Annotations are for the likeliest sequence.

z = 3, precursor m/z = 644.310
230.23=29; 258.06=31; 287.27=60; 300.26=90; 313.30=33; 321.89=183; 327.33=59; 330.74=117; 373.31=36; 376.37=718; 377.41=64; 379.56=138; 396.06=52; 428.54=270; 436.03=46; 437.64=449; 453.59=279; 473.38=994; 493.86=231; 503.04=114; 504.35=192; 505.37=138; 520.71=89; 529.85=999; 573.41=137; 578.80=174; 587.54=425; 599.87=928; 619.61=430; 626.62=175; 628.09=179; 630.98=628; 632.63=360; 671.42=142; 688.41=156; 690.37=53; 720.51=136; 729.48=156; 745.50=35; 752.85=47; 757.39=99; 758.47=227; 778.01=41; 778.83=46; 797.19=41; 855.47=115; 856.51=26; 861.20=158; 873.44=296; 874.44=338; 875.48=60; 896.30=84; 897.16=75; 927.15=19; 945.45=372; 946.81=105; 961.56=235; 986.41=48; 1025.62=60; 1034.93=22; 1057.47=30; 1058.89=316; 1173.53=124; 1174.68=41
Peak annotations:
y1 +K[+229.1629]: 376.37
y2 +Q: 504.35
y3 +S[+79.9663]: 671.42
y4 +S: 758.47
y5 +D: 873.44
y6 +L: 986.41
y6^2: 493.86
y7 +A: 1057.47
b4: 688.41
b5 +G: 745.50
b6 +E: 874.44
b6^2: 437.64
b7 +A: 945.45
b7^2: 473.38
b9 +LD: 1173.53
b9^2: 587.54
b10^2 +S: 630.98
y3-H3PO4: 573.41
y3-H3PO4^2: 287.27
y4-H3PO4^2: 330.74
y5-H2O: 855.47
b12-H3PO4^2: 729.48
y1 isotope: 377.41
y5-H2O isotope: 856.51
b6 isotope: 875.48
b9 isotope: 1174.68
Peptide candidates:
  [+229.1629]-SDQQGEALDSS[+79.9663]QK[+229.1629] (0.99)
Elemental formula: C70[13C]8H130N19[15N]2O33P | Bonds covered: 9 of 12 | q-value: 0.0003 | Source protein: Leucine-rich repeat flightless-interacting protein 1 (LRRFIP1, Q32MZ4) | Residues: 555-567 | Precursor neutral mass: 1929.908 Da

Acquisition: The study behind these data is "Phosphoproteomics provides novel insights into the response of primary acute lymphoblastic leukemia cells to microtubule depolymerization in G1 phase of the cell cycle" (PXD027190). The sample originates from Homo sapiens. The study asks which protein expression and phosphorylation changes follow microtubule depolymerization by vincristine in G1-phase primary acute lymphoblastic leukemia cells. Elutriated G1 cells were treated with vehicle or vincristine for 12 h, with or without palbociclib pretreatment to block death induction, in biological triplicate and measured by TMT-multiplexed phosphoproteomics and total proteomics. Sample conditions: strain: ALL-5 primary acute lymphoblastic leukemia cells; material: cells (G1 phase, elutriated); health: acute lymphoblastic leukemia; medium: Iscove's Modified Dulbecco's Medium with supplements; extract: phosphopeptide enriched (TiO2 and Fe-NTA). Cleaved with trypsin. Recorded on Orbitrap Fusion Lumos. Expect fragment mass errors of up to 0.5 m/z.